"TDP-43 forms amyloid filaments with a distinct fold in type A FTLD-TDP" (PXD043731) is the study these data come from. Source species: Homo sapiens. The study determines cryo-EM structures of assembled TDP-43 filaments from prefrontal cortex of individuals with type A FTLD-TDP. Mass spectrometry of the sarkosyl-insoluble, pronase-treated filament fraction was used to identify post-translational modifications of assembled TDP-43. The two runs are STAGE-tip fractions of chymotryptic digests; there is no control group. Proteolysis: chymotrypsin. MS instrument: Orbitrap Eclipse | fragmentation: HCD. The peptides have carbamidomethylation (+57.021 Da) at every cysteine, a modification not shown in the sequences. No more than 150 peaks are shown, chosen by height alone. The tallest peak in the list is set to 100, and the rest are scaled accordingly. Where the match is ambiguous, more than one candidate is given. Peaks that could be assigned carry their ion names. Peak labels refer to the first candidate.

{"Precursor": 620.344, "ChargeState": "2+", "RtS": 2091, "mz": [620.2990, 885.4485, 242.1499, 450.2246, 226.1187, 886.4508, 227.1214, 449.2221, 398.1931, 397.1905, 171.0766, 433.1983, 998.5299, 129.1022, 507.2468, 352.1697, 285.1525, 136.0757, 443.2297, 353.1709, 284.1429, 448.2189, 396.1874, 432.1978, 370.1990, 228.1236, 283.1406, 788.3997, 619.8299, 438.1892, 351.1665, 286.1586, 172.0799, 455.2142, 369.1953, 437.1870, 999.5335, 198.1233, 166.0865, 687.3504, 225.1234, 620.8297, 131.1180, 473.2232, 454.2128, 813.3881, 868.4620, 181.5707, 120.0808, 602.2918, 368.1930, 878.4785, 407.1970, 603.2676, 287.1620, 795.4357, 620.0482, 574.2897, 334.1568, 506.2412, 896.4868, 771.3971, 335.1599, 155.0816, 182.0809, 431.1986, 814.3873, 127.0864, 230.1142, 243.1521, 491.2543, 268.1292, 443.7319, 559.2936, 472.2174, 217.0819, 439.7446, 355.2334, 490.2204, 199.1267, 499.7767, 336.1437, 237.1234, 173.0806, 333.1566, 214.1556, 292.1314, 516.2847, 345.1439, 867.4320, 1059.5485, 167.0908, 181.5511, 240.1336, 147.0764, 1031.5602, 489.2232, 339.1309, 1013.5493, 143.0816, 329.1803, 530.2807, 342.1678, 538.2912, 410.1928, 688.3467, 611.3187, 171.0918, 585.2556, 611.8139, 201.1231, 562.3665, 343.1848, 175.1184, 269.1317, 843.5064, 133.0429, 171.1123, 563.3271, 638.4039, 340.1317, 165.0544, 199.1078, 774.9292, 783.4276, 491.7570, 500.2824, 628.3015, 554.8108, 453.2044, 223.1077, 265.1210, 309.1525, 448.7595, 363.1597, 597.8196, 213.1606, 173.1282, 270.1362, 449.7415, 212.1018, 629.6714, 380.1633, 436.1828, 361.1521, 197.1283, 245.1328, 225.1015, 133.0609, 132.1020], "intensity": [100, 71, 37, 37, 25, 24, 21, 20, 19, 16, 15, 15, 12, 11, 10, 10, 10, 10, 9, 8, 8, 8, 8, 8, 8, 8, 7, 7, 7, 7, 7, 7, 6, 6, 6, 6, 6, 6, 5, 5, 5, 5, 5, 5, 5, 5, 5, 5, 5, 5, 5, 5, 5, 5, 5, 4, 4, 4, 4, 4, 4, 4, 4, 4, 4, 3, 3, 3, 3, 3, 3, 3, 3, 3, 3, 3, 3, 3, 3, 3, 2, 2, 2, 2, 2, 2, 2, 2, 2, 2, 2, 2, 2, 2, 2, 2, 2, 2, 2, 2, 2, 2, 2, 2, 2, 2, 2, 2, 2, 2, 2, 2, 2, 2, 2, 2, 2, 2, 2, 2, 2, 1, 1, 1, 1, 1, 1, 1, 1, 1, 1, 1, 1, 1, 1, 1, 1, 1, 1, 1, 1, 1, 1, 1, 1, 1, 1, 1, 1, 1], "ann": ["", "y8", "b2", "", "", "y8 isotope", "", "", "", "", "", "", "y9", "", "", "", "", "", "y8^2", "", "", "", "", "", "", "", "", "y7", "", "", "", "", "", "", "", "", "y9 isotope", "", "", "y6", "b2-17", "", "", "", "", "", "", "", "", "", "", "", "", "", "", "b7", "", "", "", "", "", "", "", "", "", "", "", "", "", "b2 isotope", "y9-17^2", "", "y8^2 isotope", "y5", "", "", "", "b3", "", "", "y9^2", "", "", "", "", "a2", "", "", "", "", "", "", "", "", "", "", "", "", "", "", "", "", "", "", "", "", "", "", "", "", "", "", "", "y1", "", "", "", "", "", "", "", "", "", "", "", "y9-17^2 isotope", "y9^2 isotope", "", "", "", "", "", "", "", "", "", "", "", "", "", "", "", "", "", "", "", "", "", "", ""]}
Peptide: LQIPTQNAQAR, probability 99%
Modified residues: none | Explained intensity: 23% | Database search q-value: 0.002 | Organism: Homo sapiens | Measured neutral mass: 1238.673 Da | Residues the ladder does not order: L1-Q2, A8-A10